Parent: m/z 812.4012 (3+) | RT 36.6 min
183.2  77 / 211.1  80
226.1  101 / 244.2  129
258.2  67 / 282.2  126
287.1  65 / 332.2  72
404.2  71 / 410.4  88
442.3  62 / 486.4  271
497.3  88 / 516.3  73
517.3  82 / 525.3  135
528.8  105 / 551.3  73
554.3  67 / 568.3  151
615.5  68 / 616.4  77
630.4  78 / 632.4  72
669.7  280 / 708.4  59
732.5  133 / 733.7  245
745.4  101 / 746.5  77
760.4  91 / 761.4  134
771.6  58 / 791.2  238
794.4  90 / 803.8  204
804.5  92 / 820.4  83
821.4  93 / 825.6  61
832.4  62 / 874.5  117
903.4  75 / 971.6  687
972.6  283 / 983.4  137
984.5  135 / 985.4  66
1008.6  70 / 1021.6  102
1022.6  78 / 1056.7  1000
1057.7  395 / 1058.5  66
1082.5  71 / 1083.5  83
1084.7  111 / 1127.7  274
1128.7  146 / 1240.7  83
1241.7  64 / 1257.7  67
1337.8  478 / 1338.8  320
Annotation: y9 = 971.6, y9 13C = 972.6, y9 2+ = 486.4, b12 2+ = 568.3, y5-H2O = 525.3, y8 = 874.5, y7 = 745.4, b9 = 820.4, y6 = 630.4, b5-H2O = 516.3, b3 = 258.2
Assignment: EGAYIAAGSTITDDVPEDSLAIAR - fairly high, 90%
Formula: C104H167N27O40 | Monoisotopic mass: 2434.1864 Da | Matched intensity: 22% | Bonds covered: 7 of 23 | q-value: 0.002

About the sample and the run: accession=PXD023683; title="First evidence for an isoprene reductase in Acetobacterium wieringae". Conditions of this sample: organism: enrichment culture (Acetobacterium wieringae and Comamonas sp.); material: cells; medium: H2/bicarbonate minimal medium; treatment: no isoprene; time: 10 days. Proteins were subjected to digestion with trypsin. Note that the data were acquired on Orbitrap Fusion Lumos with HCD fragmentation. MS2 resolution: low (0.5 m/z tolerance).